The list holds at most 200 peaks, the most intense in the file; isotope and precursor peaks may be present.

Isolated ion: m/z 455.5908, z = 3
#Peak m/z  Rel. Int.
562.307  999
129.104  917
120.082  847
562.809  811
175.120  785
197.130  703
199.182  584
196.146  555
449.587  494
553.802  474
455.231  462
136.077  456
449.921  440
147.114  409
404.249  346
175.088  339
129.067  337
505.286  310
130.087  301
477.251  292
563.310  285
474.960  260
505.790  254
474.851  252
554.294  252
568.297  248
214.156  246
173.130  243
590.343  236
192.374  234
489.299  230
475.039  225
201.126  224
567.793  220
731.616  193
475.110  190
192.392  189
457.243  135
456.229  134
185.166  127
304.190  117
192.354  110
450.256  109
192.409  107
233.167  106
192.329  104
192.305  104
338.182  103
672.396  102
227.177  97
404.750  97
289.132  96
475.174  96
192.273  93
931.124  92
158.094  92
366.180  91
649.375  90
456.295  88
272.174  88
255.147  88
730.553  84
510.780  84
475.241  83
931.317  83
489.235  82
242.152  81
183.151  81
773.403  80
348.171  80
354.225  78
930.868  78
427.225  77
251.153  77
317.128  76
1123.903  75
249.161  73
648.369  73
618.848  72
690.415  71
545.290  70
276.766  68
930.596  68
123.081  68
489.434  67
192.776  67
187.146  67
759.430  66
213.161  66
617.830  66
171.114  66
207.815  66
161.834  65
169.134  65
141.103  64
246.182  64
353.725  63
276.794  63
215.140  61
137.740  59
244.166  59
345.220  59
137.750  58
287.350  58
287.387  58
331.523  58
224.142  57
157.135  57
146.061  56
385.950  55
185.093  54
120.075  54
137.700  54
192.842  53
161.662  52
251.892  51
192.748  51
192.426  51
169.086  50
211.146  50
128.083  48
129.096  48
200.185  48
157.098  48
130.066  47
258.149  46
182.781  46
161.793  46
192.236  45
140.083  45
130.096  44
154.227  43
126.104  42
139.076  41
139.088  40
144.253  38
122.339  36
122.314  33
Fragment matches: [(136.077, "imm(Y)"), (158.094, "y1-NH3"), (175.120, "y1"), (214.156, "a2"), (224.142, "b2-H2O"), (242.152, "b2"), (304.190, "y4 2+"), (338.182, "b3-H2O"), (353.725, "y5 2+"), (404.249, "y6 2+"), (404.750, "y6 2+ iso1"), (449.587, "p-H2O 3+"), (449.921, "p-H2O 3+ iso1"), (450.256, "p-H2O 3+ iso2"), (505.286, "y7 2+"), (505.790, "y7 2+ iso1"), (562.307, "y8 2+"), (562.809, "y8 2+ iso1"), (563.310, "y8 2+ iso2"), (590.343, "y4-NH3"), (618.848, "y9 2+")]
Sequences that fit:
- QINW[+15.9949]TVLYRR - fairly confident, 90%
Mods: oxidation on W4; Molecular formula: C62H97N19O16; Error: +10.6 ppm; Explained intensity: 29%; Bond coverage: 7 of 9; Measured neutral mass: 1363.751 Da; Order not shown by the fragments: L7-R9

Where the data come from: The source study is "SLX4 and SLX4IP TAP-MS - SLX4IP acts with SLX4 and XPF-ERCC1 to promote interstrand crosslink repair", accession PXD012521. The sample was taken from Homo sapiens. Digested with trypsin. Instrument: Q Exactive, HCD.